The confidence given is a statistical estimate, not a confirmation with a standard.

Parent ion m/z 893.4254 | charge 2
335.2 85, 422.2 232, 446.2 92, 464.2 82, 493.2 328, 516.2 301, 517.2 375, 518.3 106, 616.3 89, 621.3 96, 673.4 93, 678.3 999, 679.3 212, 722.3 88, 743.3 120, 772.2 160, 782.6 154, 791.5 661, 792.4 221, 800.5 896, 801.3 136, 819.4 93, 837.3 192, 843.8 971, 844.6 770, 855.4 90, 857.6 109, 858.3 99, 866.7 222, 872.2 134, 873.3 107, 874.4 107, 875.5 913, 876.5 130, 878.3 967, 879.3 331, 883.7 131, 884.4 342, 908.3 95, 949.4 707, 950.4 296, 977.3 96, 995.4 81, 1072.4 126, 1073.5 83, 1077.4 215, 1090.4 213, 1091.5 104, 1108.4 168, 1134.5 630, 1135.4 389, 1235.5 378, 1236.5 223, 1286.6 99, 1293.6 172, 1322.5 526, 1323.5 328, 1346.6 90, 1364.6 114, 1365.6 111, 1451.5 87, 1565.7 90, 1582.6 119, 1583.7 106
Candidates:
1) SVGGYSTGQASLGQASMGK	0.99
Modifications: none
Elemental formula: C73H120N22O28S
Monoisotopic mass: 1784.8363 Da
Mass error: -0.0 ppm
Matched intensity: 66%
Species: Magallana gigas
Ions assigned: 335.2 [y3]; 422.2 [y4]; 493.2 [y5]; 621.3 [y6]; 678.3 [y7]; 791.5 [y8]; 878.3 [y9]; 949.4 [y10]; 1077.4 [y11]; 1134.5 [y12]; 1235.5 [y13]; 1322.5 [y14]; 743.3 [y15(2+)]; 800.5 [y17(2+)]; 464.2 [b5]; 837.3 [b9]; 908.3 [b10]; 995.4 [b11]; 1108.4 [b12]; 1293.6 [b14]; 1364.6 [b15]; 1451.5 [b16]; 1582.6 [b17]; 446.2 [b5-H2O]; 819.4 [b9-H2O]; 977.3 [b11-H2O]; 1090.4 [b12-H2O]; 1346.6 [b15-H2O]; 1565.7 [b17-NH3]; 884.4 [parent-H2O(2+)]; 679.3 [y7 13C]; 792.4 [y8 13C]; 879.3 [y9 13C]; 950.4 [y10 13C]; 1135.4 [y12 13C]; 1236.5 [y13 13C]; 1323.5 [y14 13C]; 1365.6 [b15 13C]; 1583.7 [b17 13C]

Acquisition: This sample is of Magallana gigas origin. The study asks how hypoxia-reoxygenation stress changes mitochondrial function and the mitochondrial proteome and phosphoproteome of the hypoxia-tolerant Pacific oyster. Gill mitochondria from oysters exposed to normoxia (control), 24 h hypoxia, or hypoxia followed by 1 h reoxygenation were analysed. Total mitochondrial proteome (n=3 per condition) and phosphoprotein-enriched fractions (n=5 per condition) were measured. Conditions of this sample: material: gill mitochondria; extract: phosphoprotein-enriched mitochondrial proteins. The protease used was trypsin. Fragments were measured at unit resolution, so match them within 0.5 m/z.